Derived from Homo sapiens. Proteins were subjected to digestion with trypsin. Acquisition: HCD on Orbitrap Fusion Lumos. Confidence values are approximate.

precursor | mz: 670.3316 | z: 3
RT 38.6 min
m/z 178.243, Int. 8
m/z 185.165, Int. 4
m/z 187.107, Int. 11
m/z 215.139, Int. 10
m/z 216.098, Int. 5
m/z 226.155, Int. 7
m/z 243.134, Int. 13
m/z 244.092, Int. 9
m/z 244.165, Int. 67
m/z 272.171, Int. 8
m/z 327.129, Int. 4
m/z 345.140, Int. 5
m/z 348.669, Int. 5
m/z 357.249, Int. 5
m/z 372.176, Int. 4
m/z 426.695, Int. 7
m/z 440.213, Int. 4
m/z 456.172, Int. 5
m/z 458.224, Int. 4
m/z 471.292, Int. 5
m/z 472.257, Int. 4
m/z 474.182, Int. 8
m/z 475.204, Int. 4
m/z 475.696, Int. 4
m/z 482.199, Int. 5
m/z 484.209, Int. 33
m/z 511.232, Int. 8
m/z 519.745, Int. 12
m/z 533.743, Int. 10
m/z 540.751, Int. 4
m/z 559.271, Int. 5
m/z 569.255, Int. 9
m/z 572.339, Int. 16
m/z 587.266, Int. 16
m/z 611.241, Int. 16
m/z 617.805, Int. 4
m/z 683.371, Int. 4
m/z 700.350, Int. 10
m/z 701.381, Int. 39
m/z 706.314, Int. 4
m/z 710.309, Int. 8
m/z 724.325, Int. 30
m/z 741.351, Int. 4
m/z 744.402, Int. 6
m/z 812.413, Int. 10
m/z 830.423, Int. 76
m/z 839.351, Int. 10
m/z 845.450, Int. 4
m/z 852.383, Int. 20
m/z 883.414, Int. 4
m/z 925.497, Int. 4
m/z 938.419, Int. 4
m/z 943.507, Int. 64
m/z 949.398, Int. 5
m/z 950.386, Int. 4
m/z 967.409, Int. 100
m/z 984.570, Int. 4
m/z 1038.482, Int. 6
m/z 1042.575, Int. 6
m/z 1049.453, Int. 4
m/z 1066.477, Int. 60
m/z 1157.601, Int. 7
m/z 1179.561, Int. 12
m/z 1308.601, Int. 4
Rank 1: GAESHELQDVLEETNIPK (99%)
PTMs: none
Calculated mass: 2007.9749 Da
Precursor mass error: -1.0 ppm
Cleavages seen: 13 of 17
Specificity: one end was not made by the enzyme
Peaks accounted for:
y2 244.165
y3 357.249
y4 471.292
y5 572.339
y6 701.381
y7 830.423
y8 943.507
y8++ 472.257
y9 1042.575
y10 1157.601
b4 345.140
b5 482.199
b6 611.241
b7 724.325
b8 852.383
b8++ 426.695
b9 967.409
b9++ 484.209
b10 1066.477
b10++ 533.743
b11 1179.561
b12 1308.601
b16++ 883.414
y2-H2O 226.155
y6-H2O 683.371
y7-H2O 812.413
y8-H2O 925.497
b4-H2O 327.129
b7-H2O 706.314
b9-H2O 949.398
b9-NH3 950.386
b9-H2O++ 475.204
b9-NH3++ 475.696
b10-NH3 1049.453
a10 1038.482
internal EL-CO 215.139
internal TN 216.098
internal EL 243.134
internal QD 244.092
internal LEE 372.176
internal ETNI 458.224
internal EETN 474.182